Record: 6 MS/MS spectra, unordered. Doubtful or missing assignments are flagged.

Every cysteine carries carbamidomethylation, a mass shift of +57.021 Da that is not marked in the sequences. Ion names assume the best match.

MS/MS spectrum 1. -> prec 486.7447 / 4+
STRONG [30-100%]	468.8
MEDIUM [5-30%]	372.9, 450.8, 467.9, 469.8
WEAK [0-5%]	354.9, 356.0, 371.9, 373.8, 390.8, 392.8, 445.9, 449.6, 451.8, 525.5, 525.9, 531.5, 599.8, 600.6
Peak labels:
599.8	y_11^2
445.9	b_8^2
Assignment: HVDEHKSGEHKEGIVDK
Match confidence: 60%

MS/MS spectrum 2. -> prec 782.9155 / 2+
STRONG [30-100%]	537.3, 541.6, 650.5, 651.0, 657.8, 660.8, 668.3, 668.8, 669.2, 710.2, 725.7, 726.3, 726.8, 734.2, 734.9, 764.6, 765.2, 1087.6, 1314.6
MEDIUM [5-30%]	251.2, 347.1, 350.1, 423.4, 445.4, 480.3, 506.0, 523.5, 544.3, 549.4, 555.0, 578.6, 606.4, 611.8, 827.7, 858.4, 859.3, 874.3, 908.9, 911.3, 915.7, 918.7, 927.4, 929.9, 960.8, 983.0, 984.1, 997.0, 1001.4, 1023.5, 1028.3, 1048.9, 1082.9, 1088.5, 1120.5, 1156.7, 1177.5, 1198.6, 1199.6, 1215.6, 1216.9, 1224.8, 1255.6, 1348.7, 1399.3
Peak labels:
537.3	y_4
650.5	y_5 +I
1087.6	y_10
544.3	y_10^2
1215.6	y_11 +Q
1314.6	y_12 +V
657.8	y_12^2
726.8	y_13^2 +H
251.2	b_2 +IH
350.1	b_3 +V
858.4	b_8
1028.3	b_10 +GI
1156.7	b_11 +Q
1198.6	y_11-NH3
1088.5	y_10 M+1
1199.6	y_11-NH3 M+1
Assignment: IHVQGGHEGIQYVK
Match confidence: 99%
Chemical formula: C70H109N21O20; Error: +0.4 ppm; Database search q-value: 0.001

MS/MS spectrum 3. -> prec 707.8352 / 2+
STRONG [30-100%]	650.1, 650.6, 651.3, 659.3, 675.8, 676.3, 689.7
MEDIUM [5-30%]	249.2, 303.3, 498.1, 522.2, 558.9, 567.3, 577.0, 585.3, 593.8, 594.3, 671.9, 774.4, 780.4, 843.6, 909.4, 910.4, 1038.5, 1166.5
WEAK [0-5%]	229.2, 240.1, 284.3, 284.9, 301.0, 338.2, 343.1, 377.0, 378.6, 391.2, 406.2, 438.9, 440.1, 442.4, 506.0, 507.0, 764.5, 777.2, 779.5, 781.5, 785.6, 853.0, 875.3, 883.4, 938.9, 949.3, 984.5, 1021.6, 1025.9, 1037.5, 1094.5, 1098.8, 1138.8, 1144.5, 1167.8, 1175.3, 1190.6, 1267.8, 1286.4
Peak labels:
303.3	y_2 +RK
567.3	y_4 +TY
780.4	y_6 +VN
909.4	y_7 +E
1038.5	y_8 +E
1166.5	y_9 +Q
249.2	b_2 +M[Oxidation]T
377.0	b_3 +Q
949.3	b_8
1021.6	y_8-NH3
1094.5	b_9-H2O
781.5	y_6 M+1
Assignment: M[Oxidation]TQEEVNTYRK
Match confidence: 90%
Chemical formula: C58H95N17O22S; Error: +0.0 ppm; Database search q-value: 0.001

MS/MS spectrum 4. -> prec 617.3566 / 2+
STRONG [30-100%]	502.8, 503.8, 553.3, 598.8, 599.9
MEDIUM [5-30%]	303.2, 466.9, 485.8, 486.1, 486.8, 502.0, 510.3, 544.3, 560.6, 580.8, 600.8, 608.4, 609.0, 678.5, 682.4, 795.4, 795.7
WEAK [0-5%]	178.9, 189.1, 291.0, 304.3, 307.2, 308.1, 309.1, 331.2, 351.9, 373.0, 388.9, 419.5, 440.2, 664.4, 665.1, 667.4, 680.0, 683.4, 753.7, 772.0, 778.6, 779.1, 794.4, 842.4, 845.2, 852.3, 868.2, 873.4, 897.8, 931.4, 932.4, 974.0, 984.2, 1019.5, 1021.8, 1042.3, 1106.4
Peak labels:
303.2	y_2 +RK
440.2	y_3 +H
553.3	y_4 +L
682.4	y_5 +E
795.4	y_6 +L
466.9	y_7^2 +H
1019.5	y_8 +S
510.3	y_8^2
560.6	y_9^2 +T
794.4	b_7
931.4	b_8 +H
544.3	b_9^2 +R
664.4	y_5-H2O
778.6	y_6-NH3
608.4	parent-H2O^2
683.4	y_5 M+1
932.4	b_8 M+1
Assignment: LTSHLELHRK
Match confidence: 99%
Chemical formula: C54H92N18O15; Error: -0.2 ppm; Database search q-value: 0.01

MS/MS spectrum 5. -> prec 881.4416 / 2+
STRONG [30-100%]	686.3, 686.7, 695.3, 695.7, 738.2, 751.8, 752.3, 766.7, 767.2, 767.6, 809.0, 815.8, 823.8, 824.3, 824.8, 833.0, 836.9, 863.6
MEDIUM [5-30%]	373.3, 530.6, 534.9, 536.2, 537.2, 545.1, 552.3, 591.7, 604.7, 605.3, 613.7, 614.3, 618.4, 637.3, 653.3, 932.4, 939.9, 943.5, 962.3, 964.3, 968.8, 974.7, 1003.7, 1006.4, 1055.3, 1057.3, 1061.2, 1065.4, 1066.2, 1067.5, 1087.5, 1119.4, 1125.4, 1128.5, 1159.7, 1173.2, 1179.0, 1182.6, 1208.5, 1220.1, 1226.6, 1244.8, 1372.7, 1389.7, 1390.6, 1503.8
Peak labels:
536.2	y_4
637.3	y_5 +T
1125.4	b_10
1226.6	b_11 +T
613.7	b_11^2
751.8	b_13^2 +YI
943.5	y_8-NH3
1128.5	y_10-H2O
1208.5	b_11-H2O
373.3	y_3 or b_3
695.3	y_12^2 or b_12^2
1389.7	y_12 or b_12
Assignment: SERENGEVSHTYIIK
Match confidence: 90%
Chemical formula: C75H120N22O27; Error: -0.4 ppm; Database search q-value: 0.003

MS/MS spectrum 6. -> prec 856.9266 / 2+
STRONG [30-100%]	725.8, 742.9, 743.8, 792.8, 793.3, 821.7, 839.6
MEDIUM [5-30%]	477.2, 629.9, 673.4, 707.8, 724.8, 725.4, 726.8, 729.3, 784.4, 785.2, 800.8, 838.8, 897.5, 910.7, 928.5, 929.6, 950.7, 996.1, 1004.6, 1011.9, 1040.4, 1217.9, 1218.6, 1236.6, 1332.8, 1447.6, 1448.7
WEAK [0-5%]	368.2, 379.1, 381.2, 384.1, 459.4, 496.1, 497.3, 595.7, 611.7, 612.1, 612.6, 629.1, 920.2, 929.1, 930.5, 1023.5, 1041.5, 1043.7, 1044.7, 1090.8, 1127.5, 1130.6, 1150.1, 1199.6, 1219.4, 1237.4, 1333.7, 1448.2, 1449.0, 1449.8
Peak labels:
477.2	y_4
673.4	y_6 +PV
928.5	y_9 +SPA
1043.7	y_10 +D
1130.6	y_11 +S
1447.6	y_14 +DDS
724.8	y_14^2
793.3	y_15^2 +H
381.2	b_3 +KHD
496.1	b_4 +D
1040.4	b_10
1236.6	b_12 +PV
459.4	y_4-H2O
1199.6	y_12-H2O
1023.5	b_10-NH3
1218.6	b_12-H2O
1041.5	b_10 M+1
Assignment: KHDDSSDSPAPVTTKK
Match confidence: 99%
Chemical formula: C71H117N21O28; Error: +0.6 ppm; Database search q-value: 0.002

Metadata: Sample species: Arabidopsis thaliana. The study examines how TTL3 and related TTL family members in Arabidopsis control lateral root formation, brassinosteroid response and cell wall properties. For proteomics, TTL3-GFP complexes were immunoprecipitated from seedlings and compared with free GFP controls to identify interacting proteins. Two-week-old seedlings expressing TTL3-GFP or free GFP; anti-GFP microbead immunoprecipitation, SDC elution, reduction/alkylation, SP3 digestion, C18 stage-tip desalting; 50 cm PepMap C18 nanoLC on Orbitrap Fusion with CID and HCD ion-trap MS/MS. Cleavage enzyme: trypsin. These spectra were measured on Orbitrap Fusion. Fragments were measured at unit resolution, so match them within 0.5 m/z.